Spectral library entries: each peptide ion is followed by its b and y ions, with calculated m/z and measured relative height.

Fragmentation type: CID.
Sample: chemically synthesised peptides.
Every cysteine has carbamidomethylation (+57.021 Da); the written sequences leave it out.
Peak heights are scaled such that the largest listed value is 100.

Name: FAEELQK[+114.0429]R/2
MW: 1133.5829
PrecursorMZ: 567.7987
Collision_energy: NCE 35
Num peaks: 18
175.119 7 y1
219.113 22 b2
329.703 11 y4^2+
348.155 18 b3
394.225 4 y5^2+
417.257 36 y2
458.746 32 y6^2+
477.198 24 b4
480.743 6 b7^2+
494.265 42 y7^2+
545.315 100 y3
590.282 12 b5
658.399 61 y4
718.341 10 b6
787.442 49 y5
916.485 39 y6
960.479 13 b7
987.522 7 y7

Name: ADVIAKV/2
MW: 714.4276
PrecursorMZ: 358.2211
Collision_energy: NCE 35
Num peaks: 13
118.086 13 y1
187.071 40 b2
246.181 7 y2
265.189 29 y5^2+
286.140 44 b3
299.682 20 b6^2+
317.218 59 y3
399.224 22 b4
430.302 100 y4
470.261 20 b5
529.371 92 y5
598.356 42 b6
644.398 4 y6

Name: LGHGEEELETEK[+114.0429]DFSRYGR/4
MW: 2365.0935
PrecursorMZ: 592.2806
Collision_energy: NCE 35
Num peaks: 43
262.473 1 y6^3+
308.172 4 b3
312.143 1 b6^2+
319.672 1 y5^2+
365.193 1 b4
376.664 6 b7^2+
381.528 2 y8^3+
393.206 40 y6^2+
395.204 1 y3
424.542 3 y9^3+
433.206 12 b8^2+
450.720 11 y7^2+
458.225 35 y10^3+
489.563 12 b12^3+
494.236 4 b5
497.727 11 b9^2+
501.239 5 y11^3+
527.906 3 b13^3+
538.934 29 y12^3+
548.251 6 b10^2+
551.305 4 y4
571.789 35 y8^2+
576.929 4 b14^3+
581.948 4 y13^3+
612.773 3 b11^2+
623.278 6 b6
624.962 1 y14^3+
636.310 35 y9^2+
657.973 1 b16^3+
686.834 100 y10^2+
712.327 2 b17^3+
731.335 2 b18^3+
732.670 4 y17^3+
733.842 11 b12^2+
751.355 76 y11^2+
752.321 46 b7
785.405 2 y6
791.355 11 b13^2+
807.897 18 y12^2+
865.405 13 b8
872.418 2 y13^2+
936.940 2 y14^2+
994.448 8 b9

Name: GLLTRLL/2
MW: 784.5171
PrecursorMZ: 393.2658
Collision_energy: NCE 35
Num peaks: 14
132.102 13 y1
171.113 34 b2
245.186 6 y2
271.176 1 b5^2+
284.197 27 b3
308.213 44 y5^2+
327.719 18 b6^2+
364.755 18 y6^2+
385.245 58 b4
401.287 11 y3
502.335 66 y4
541.346 8 b5
615.419 100 y5
654.430 35 b6

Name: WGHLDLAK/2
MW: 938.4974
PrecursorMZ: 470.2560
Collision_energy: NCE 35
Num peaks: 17
147.113 6 y1
218.150 6 y2
244.108 3 b2
331.234 28 y3
348.706 100 y6^2+
361.685 7 b6^2+
377.216 11 y7^2+
381.167 11 b3
397.203 2 b7^2+
446.261 10 y4
494.251 15 b4
559.345 19 y5
609.278 22 b5
696.404 13 y6
722.362 4 b6
753.425 17 y7
793.399 16 b7

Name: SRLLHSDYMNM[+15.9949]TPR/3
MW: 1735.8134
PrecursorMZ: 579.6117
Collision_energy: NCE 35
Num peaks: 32
175.119 3 y1
244.140 4 b2
272.172 12 y2
304.187 22 b5^2+
317.652 1 y5^2+
347.703 15 b6^2+
357.224 4 b3
373.219 16 y3
383.173 3 y6^2+
405.217 54 b7^2+
464.704 12 y7^2+
470.309 21 b4
486.749 53 b8^2+
520.255 10 y4
522.218 7 y8^2+
552.269 100 b9^2+
565.734 15 y9^2+
607.367 35 b5
609.290 13 b10^2+
634.298 46 y5
682.808 15 b11^2+
690.805 1 y11^2+
694.399 3 b6
733.332 9 b12^2+
747.347 7 y12^2+
765.338 29 y6
781.858 3 b13^2+
809.426 10 b7
928.402 25 y7
972.490 4 b8
1043.428 9 y8
1130.460 9 y9

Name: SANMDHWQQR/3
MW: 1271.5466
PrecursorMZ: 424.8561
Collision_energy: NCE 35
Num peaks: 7
159.076 6 b2
377.691 2 y5^2+
435.204 3 y6^2+
500.725 10 y7^2+
549.725 6 b9^2+
557.746 100 y8^2+
593.265 5 y9^2+

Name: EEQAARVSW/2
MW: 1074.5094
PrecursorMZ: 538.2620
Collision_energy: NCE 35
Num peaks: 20
205.097 58 y1
259.092 5 b2
274.153 6 y4^2+
292.129 69 y2
343.167 1 b6^2+
387.151 5 b3
391.198 31 y3
392.701 3 b7^2+
409.219 22 y7^2+
436.217 8 b8^2+
458.188 5 b4
473.741 1 y8^2+
529.225 45 b5
547.299 100 y4
618.336 58 y5
685.326 16 b6
689.373 43 y6
784.395 32 b7
817.432 19 y7
871.427 42 b8

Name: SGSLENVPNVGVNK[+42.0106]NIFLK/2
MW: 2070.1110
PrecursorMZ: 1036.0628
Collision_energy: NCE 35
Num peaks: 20
407.265 2 y3
588.262 1 b6
634.392 4 y5
687.331 16 b7
692.901 2 y12^2+
804.498 2 y6
863.978 2 y15^2+
918.541 7 y7
963.010 1 b18^2+
964.036 2 y17^2+
997.495 10 b10
1017.609 2 y8
1074.631 22 y9
1153.585 3 b12
1173.699 3 y10
1287.742 2 y11
1384.795 100 y12
1483.863 4 y13
1597.906 3 y14
1664.860 3 b16

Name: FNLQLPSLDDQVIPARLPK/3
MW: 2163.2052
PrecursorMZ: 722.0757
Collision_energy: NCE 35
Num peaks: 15
262.119 8 b2
357.250 1 y3
375.203 5 b3
503.261 4 b4
616.345 12 b5
626.356 2 y11^2+
681.441 3 y6
682.898 2 y12^2+
713.398 8 b6
774.941 100 y14^2+
831.483 43 y15^2+
895.512 34 y16^2+
952.054 40 y17^2+
1009.076 2 y18^2+
1009.557 3 b18^2+

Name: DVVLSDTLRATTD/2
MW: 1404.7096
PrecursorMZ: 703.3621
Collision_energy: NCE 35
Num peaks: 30
215.103 4 b2
235.092 26 y2
314.171 13 b3
336.140 5 y3
389.209 3 y7^2+
407.177 13 y4
427.255 10 b4
446.722 3 y8^2+
490.238 4 y9^2+
500.277 9 b9^2+
514.287 10 b5
535.796 13 b10^2+
546.780 5 y10^2+
563.278 35 y5
586.320 45 b11^2+
596.314 18 y11^2+
629.314 16 b6
636.843 100 b12^2+
645.849 24 y12^2+
676.362 66 y6
730.362 4 b7
777.410 7 y7
843.446 19 b8
892.437 15 y8
979.469 29 y9
999.547 41 b9
1070.584 26 b10
1092.553 16 y10
1171.632 73 b11
1191.622 2 y11

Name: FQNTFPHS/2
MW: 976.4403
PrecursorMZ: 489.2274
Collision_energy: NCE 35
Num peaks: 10
243.109 15 y2
276.134 56 b2
340.162 25 y3
390.177 7 b3
415.693 8 y7^2+
436.706 15 b7^2+
588.278 15 y5
638.293 7 b5
702.321 100 y6
830.379 2 y7

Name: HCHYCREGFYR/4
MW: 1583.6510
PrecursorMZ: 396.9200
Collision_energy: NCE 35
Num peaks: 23
175.119 3 y1
218.082 15 b3^2+
253.421 3 b5^3+
298.097 8 b2
299.613 3 b4^2+
305.455 3 b6^3+
338.182 12 y2
348.469 3 b7^3+
367.476 3 b8^3+
379.629 2 b5^2+
384.175 26 y8^3+
414.212 7 y6^2+
429.861 7 y9^3+
435.156 9 b3
457.679 1 b6^2+
483.205 41 y10^3+
485.251 9 y3
494.227 46 y7^2+
542.272 10 y4
550.711 3 b8^2+
575.759 100 y8^2+
624.245 4 b9^2+
671.315 2 y5